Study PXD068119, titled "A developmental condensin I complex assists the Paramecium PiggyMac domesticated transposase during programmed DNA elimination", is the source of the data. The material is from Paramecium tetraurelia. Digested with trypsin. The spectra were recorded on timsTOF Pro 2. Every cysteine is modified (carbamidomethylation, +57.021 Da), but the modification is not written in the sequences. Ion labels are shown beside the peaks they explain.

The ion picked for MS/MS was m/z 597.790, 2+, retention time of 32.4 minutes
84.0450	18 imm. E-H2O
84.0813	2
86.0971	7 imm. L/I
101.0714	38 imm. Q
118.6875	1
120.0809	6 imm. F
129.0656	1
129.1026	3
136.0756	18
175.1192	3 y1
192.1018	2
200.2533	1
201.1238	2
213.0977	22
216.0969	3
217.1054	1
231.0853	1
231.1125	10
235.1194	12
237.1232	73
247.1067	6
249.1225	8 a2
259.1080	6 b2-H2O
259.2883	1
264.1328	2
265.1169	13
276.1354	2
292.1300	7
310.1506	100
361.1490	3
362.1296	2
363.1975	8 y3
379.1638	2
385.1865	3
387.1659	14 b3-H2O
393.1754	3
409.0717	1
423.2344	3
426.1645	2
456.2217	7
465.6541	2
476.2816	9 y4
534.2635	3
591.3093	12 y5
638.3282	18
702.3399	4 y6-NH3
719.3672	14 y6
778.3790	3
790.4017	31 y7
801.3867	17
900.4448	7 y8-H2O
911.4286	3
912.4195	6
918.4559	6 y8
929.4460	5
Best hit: EFQAQDLSTR
ID confidence: high
Modifications: none
Formula: C50H79N15O19
Theoretical neutral mass: 1193.5677 Da
Explained intensity: 34%
Cleavages seen: 7 of 9
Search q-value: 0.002
Neutral mass: 1193.565 Da